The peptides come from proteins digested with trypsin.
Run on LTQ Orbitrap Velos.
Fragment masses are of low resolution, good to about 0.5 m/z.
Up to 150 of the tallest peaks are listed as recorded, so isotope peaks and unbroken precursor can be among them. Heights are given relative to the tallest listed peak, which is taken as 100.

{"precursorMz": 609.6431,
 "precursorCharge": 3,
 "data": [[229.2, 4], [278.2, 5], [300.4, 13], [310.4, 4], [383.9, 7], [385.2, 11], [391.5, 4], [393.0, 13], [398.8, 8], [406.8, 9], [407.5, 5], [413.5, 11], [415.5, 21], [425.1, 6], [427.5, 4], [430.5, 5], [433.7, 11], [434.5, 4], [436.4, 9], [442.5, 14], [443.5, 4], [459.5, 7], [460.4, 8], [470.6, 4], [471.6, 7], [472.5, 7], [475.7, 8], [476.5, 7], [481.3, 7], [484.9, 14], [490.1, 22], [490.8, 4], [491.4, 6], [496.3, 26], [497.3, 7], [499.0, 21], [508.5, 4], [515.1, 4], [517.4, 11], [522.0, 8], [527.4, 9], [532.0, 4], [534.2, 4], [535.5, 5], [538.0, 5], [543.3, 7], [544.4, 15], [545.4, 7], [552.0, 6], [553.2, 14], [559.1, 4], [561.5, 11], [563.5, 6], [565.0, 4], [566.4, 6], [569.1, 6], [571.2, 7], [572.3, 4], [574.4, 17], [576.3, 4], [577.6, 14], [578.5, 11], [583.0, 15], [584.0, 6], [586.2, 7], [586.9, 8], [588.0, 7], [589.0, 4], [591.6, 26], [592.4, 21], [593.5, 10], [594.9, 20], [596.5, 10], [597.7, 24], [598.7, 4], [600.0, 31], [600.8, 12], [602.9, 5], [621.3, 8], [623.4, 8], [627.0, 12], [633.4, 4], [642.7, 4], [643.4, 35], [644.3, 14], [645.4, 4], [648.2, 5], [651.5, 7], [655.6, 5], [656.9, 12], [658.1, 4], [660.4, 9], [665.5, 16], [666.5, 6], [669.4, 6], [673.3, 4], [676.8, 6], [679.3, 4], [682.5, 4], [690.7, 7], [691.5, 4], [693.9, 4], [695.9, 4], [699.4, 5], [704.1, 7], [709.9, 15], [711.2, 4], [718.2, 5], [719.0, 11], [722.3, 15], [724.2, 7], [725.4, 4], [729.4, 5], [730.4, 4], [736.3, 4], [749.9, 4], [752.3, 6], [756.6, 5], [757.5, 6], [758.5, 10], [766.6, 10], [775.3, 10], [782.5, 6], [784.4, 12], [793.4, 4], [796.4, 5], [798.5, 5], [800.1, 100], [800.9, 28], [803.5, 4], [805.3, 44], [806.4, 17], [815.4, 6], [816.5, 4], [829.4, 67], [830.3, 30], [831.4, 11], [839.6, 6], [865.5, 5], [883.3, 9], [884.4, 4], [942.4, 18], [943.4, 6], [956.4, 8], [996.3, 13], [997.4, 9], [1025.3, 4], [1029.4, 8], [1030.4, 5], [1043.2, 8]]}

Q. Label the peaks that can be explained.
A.
y8²⁺: 393.0
y9²⁺: 436.4
b4: 490.1
y11²⁺: 553.2
y6: 574.4
b5: 621.3
y14²⁺: 719.0
b6: 722.3
y15²⁺ or b7-H2O: 775.3
y8: 784.4
b7: 793.4
b8: 956.4

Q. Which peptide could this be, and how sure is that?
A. YNIVMTAYSPLGSPSAR (very high, 98%)

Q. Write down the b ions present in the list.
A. b4, b5, b6, b7 and b8.

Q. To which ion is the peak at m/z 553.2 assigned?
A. m/z 553.2 is identified as y11²⁺, representing the last 11 residues (AYSPLGSPSAR), charge 2+.

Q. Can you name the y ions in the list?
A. y6, y8, y9, y11 and y14.

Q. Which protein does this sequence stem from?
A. NADP-dependent oxidoreductase domain-containing protein (BEMITA_LOCUS11963, A0A9P0AK48), residues 219 to 235 (shared; other genes: 1).